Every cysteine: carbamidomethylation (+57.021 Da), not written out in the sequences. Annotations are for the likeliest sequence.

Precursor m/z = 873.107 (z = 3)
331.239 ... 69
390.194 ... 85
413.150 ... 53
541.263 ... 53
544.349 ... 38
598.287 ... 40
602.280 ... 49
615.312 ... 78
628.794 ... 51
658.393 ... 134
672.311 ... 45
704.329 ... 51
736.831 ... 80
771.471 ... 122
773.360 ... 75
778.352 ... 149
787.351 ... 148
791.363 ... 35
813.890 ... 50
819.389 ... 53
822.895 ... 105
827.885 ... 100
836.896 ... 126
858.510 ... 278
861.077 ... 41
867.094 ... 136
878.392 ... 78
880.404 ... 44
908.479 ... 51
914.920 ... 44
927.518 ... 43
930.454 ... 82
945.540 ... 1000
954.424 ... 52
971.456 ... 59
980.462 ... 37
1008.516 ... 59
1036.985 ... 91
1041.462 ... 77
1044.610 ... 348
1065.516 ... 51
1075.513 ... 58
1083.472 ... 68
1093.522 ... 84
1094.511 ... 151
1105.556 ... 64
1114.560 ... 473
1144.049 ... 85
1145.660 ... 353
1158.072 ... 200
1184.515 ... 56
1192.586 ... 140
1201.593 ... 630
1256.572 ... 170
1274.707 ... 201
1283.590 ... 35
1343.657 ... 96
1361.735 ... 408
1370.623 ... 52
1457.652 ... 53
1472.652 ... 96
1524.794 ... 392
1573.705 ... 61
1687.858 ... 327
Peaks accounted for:
y3 +LAK: 331.239
y5 +NV: 544.349
y6 +N: 658.393
y7 +L: 771.471
y8 +S: 858.510
y9 +S: 945.540
y10 +V: 1044.610
y11 +T: 1145.660
y12 +E: 1274.707
y13 +S: 1361.735
y14 +Y: 1524.794
y15 +Y: 1687.858
y16^2+ +K: 908.479
y18^2+ +AE: 1008.516
y20^2+ +PD: 1114.560
y21^2+ +S: 1158.072
y22^2+ +S: 1201.593
b4: 390.194
b6 +PD: 602.280
b9 +AEK: 930.454
b10 +Y: 1093.522
b11 +Y: 1256.572
b11^2+: 628.794
b12^2+ +S: 672.311
b13 +E: 1472.652
b13^2+: 736.831
b14 +T: 1573.705
b14^2+: 787.351
b15^2+ +V: 836.896
b16^2+ +S: 880.404
b18^2+ +SL: 980.462
b20^2+ +NN: 1094.511
b21^2+ +V: 1144.049
y9-H2O: 927.518
y20-H2O^2+: 1105.556
y22-H2O^2+: 1192.586
b10-H2O: 1075.513
b14-H2O^2+: 778.352
b15-H2O^2+: 827.885
b17-H2O^2+: 914.920
b18-H2O^2+: 971.456
prec-H2O^3+: 867.094
PDAEK internal: 541.263
PDAEKY internal: 704.329
Proposed peptides:
1. SKSSPDAEKYYSETVSSLNNVLAK (prob. 0.99)
Modified residues: none
Calculated mass: 2616.2919 Da
Share of listed intensity explained: 86%
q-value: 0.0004
Precursor neutral mass: 2616.299 Da

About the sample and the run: The sample derives from Arabidopsis thaliana. Conditions of this sample: strain: Col-0; time: 2.5 weeks growth; medium: soil, 16 hour photoperiod. Digestion of the proteins employed trypsin. Instrument | Q Exactive.